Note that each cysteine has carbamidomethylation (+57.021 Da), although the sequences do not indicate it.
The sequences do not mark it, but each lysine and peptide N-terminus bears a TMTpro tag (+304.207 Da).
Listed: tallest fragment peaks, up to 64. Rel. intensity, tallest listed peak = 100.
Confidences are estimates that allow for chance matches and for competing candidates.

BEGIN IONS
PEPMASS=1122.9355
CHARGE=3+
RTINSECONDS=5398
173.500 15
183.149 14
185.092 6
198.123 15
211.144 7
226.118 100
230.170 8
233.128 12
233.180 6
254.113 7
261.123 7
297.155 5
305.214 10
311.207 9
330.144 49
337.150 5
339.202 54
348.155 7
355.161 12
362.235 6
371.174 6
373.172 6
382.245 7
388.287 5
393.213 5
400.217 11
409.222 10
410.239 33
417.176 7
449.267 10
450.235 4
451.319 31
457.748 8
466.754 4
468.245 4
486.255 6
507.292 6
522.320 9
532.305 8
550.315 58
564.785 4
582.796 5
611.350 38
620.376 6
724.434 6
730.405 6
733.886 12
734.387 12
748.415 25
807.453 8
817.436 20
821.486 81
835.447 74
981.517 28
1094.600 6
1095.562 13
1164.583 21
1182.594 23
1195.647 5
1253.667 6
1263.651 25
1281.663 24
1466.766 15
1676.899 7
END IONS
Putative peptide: GSTPTSPYSVPQIAPLPSSTLCPICK
Confidence: 99%
Modifications: only the fixed ones | Calculated monoisotopic mass: 3365.7860 Da | Error: -0.4 ppm | Bond coverage: 17 of 25 | Species: Rattus norvegicus
Fragment matches:
  183.149 internal PL-28
  185.092 internal SP
  198.123 internal PQ-28
  211.144 internal PL
  226.118 internal PQ
  233.128 internal PY-28
  261.123 internal PY
  305.214 whole tag
  330.144 internal SPY-18
  339.202 internal PQI
  348.155 internal SPY
  362.235 b1
  371.174 internal LCP
  373.172 internal PSST
  410.239 internal PQIA
  449.267 b2
  451.319 y1
  486.255 internal PSSTL
  507.292 internal PQIAP
  522.320 a3
  532.305 b3-18
  550.315 b3
  611.350 y2
  620.376 internal PQIAPL
  724.434 y3
  730.405 b5-18
  733.886 y10(2+)
  734.387 y10(2+) iso1
  748.415 b5
  807.453 a6
  817.436 b6-18
  821.486 y4
  835.447 b6
  981.517 y5
  1094.600 y6
  1095.562 b8
  1164.583 b9-18
  1182.594 b9
  1195.647 y7
  1253.667 a10
  1263.651 b10-18
  1281.663 b10
  1466.766 y10
  1676.899 y12

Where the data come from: The sample was taken from Rattus norvegicus. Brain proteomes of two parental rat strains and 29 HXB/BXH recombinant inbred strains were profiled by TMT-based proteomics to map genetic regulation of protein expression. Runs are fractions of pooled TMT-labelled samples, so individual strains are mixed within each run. Experimental condition: material: whole brain. The proteins had been digested by trypsin. The peptide ions were fragmented by HCD; the mass spectrometer was Orbitrap Fusion.